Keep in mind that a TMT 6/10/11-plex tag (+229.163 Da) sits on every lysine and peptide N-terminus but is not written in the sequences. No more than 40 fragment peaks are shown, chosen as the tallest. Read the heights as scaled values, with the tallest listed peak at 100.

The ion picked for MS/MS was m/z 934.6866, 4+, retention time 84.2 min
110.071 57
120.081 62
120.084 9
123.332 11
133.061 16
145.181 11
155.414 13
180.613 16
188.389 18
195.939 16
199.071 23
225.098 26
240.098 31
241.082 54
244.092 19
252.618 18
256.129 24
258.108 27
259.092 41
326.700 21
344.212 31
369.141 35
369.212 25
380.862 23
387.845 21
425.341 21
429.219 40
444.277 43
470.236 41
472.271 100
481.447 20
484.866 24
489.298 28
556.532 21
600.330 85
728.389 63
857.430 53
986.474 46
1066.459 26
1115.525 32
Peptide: GGQQQEEESEEQNEGNSVLSGFNVEFLAHSLN 90%
Modified residues: only the fixed ones; Formula: C154[13C]4H240N43[15N]O61; Cleavages seen: 9 of 31; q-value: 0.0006; Measured neutral mass: 3734.717 Da; Termini: one end was not made by the enzyme; Order not fixed by the main ion series: G1-G2, S9-A28, H29-L31
Assigned peaks:
472.271,b(3)
600.330,b(4)
728.389,b(5)
120.081,imm F
110.071,imm H
241.082,EE-H2O internal
857.430,b(6)
986.474,b(7)
444.277,a(3)
259.092,EE internal
470.236,y(4)
1115.525,b(8)
240.098,QE-H2O internal
344.212,b(2)
258.108,QE internal
225.098,HS internal
244.092,NE internal
133.061,y(1)

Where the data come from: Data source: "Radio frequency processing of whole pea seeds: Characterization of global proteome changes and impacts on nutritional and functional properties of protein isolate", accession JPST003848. Organism of origin: Lathyrus oleraceus subsp. oleraceus. Experimental condition: material: seed protein isolate. The proteins underwent trypsin digestion. Instrument = Q Exactive; fragmentation = HCD.